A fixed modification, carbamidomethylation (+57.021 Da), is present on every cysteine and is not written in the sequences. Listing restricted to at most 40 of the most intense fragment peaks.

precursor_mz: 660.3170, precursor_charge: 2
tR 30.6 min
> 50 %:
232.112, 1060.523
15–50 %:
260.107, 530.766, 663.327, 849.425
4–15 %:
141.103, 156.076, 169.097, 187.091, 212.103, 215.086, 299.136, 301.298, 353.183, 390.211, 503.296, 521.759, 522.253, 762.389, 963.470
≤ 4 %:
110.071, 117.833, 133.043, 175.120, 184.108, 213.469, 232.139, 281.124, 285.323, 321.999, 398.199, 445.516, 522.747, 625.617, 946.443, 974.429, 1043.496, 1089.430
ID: CVPNSVCINTR - secure, 99%
PTMs: only the fixed ones | Precursor error: +5.5 ppm | Share of listed intensity explained: 83% | Cleavages seen: 8 of 10 | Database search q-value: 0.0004 | Protein match: Cartilage oligomeric matrix protein (COMP, P49747) | Location: 191-201 | Termini: one end was not made by the enzyme
Peaks accounted for: {"y1+": 175.120, "y3+": 390.211, "y4+": 503.296, "y5+": 663.327, "y6+": 762.389, "y7+": 849.425, "y8+": 963.470, "y9+": 1060.523, "y9++": 530.766, "b2+": 260.107, "y8-NH3+": 946.443, "y9-NH3+": 1043.496, "y9-H2O++": 521.759, "y9-NH3++": 522.253, "a1+": 133.043, "a2+": 232.112, "int PN-CO": 184.108, "int PN": 212.103, "int PNS-H2O": 281.124, "int PNS": 299.136}

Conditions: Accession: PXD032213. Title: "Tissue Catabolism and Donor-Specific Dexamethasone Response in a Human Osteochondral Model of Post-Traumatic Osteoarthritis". This one is from Homo sapiens. Sample details: material: articular cartilage; clinical group: normal (Collins grade 0-1); treatment: no treatment; time: 21 days culture; medium: low-glucose phenol red-free DMEM. For digestion, trypsin was used. Note that the data were acquired on Q Exactive HF-X with HCD fragmentation.